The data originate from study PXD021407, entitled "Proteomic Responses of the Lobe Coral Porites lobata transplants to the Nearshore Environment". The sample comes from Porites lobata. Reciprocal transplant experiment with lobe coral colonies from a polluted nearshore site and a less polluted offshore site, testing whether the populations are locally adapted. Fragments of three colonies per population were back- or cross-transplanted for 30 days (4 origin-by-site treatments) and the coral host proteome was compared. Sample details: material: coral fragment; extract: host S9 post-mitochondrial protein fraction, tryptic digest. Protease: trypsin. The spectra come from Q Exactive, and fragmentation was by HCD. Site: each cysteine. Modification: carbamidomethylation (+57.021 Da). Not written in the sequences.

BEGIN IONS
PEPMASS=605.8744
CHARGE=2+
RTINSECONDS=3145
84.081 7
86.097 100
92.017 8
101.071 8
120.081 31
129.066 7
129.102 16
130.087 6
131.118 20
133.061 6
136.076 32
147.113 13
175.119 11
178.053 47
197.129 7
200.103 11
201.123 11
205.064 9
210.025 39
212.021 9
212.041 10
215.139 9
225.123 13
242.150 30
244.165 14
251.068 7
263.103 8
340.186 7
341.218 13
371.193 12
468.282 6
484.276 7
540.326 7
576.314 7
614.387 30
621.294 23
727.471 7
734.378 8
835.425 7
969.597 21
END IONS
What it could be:
  LQELIPELKK (0.99)
PTMs: none; Elemental formula: C56H99N13O16; Error: +0.8 ppm; Share of listed intensity explained: 45%; Organism: Porites lobata; Observed mass: 1209.734 Da; Order taken from the database: L1-Q2, P6-K9
Assigned peaks: 84.08 is imm(K-17); 86.10 is imm(L/I); 101.07 is imm(Q); 129.10 is y1-18; 130.09 is y1-17; 147.11 is y1; 225.12 is b2-17; 242.15 is b2; 340.19 is internal-IPE; 371.19 is b3; 468.28 is internal-PELK; 484.28 is b4; 540.33 is y9-18^2; 614.39 is y5; 727.47 is y6; 969.60 is y8